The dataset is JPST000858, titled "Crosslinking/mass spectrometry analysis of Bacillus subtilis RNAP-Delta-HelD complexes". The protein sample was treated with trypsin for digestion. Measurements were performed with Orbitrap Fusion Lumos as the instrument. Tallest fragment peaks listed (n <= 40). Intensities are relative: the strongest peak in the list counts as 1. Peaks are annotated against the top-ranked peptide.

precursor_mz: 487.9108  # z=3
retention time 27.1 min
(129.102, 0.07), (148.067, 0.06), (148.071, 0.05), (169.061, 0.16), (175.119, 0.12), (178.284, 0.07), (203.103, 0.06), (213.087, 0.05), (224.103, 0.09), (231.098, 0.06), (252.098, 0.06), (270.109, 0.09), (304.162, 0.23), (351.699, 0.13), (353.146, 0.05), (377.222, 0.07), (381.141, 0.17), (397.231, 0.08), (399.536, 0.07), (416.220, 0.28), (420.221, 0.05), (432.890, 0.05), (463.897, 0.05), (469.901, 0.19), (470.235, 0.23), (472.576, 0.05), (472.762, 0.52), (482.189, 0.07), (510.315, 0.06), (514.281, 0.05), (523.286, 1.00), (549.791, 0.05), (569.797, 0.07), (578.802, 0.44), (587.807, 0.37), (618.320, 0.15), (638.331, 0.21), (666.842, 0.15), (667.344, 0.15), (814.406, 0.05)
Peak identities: 169.06 [b2-H2O] | 175.12 [y1] | 203.10 [internal TE-CO] | 213.09 [internal TE-H2O] | 231.10 [internal TE] | 270.11 [b3-H2O] | 304.16 [y2] | 351.70 [y5 2+] | 416.22 [y6 2+] | 472.76 [y7 2+] | 514.28 [y8-H2O 2+] | 523.29 [y8 2+] | 578.80 [y9-H2O 2+] | 587.81 [y9 2+] | 638.33 [y10 2+] | 666.84 [y11 2+] | 667.34 [y11 2+ isotope] | 814.41 [y6-NH3]
Candidate sequences:
1. EGTETIERLEER (secure)
Formula: C59H100N18O25
Backbone bonds with an ion: 9 of 11